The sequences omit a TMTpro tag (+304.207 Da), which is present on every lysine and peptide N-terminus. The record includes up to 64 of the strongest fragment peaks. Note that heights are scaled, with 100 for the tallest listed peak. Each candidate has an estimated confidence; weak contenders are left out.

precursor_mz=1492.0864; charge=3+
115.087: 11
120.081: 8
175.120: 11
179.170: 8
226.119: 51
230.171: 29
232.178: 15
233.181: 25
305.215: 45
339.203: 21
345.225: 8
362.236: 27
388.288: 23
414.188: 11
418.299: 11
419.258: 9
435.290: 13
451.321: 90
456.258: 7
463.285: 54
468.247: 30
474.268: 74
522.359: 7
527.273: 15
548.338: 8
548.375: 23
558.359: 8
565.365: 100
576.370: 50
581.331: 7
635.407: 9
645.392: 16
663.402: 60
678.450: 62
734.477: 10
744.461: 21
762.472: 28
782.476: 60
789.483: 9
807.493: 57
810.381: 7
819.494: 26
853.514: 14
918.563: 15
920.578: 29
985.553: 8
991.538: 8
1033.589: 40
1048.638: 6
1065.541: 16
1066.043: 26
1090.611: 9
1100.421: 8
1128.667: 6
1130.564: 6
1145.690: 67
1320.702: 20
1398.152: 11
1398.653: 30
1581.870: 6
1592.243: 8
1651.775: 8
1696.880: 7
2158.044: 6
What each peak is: y1 +K (451.321), y2 +N (565.365), y3 +I (678.450), y4 +E (807.493), y5 +I (920.578), y6 +Q (1048.638), y7 +P (1145.690), b1 +G (362.236), b2 +T (463.285), b3 +I (576.370), b4 +S (663.402), b5 +V (762.472), b6 +G (819.494), b7 +V (918.563), b8 +D (1033.589), b11 +ATD (1320.702), b17(2+) (1065.541), b22(2+) (1398.152), y2-NH3 (548.338), y4-H2O (789.483), y7-NH3 (1128.667), b3-H2O (558.359), b4-H2O (645.392), b5-H2O (744.461), a2 (435.290), a3 (548.375), a4 (635.407), a5 (734.477), PQ internal (226.119), PQI internal (339.203), PQIE internal (468.247), PQIEI internal (581.331), immonium F (120.081), whole tag (305.215), b17(2+) iso1 (1066.043), b22(2+) iso1 (1398.653)
Proposed sequence: GTISVGVDATDLFDRYDEEYEDVSGSGFPQIEINK
How sure: 0.99
PTMs: only the fixed ones
Calculated monoisotopic mass: 4473.1997 Da
Precursor mass error: +8.4 ppm
Backbone bonds with an ion: 18 of 34
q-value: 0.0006
Protein match: DnaJ homolog subfamily C member 11 (Dnajc11, Q5U458)
Location: 127-161
Organism: Mus musculus
Neutral mass: 4473.237 Da

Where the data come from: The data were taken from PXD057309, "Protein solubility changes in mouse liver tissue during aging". Sample: Mus musculus. Recorded for this sample: run type: fraction series; material: liver; fraction: 40. Proteins were proteolysed with trypsin. The spectra come from Orbitrap Exploris 480, and fragmentation was by HCD.